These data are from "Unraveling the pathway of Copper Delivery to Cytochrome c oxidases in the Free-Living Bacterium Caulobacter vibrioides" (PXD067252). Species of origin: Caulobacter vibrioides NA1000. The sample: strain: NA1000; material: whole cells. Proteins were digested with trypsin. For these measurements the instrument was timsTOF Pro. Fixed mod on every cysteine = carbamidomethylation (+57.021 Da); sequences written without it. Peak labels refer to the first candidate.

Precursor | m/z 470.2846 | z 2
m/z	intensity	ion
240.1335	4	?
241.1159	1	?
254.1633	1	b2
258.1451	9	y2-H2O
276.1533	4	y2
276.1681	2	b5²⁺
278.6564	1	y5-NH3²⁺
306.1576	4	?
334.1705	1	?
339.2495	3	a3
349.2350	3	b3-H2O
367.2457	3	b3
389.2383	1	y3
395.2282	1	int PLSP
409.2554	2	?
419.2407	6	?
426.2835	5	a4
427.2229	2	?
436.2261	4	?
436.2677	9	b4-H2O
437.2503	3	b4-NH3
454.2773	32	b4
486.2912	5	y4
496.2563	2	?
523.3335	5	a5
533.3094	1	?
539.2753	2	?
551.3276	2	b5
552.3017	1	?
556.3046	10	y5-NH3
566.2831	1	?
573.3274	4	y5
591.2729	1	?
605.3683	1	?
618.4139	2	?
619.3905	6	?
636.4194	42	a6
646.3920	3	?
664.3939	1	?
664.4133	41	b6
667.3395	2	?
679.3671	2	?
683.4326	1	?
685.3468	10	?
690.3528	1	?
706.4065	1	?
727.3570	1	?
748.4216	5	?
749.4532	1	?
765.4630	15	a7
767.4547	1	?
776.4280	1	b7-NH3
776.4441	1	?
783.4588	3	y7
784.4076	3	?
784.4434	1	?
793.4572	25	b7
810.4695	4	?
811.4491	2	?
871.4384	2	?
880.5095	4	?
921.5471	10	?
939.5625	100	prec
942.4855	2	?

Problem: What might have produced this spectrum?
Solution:
#1 RPLSPIEK - 99%

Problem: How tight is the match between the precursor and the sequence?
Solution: Theory gives m/z 470.2847; the error is then -0.3 ppm.

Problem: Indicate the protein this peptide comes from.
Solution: Homoserine kinase (thrB, B8H4W6), residues 256 to 263.

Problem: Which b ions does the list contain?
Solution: b2, b3, b4, b5, b6 and b7.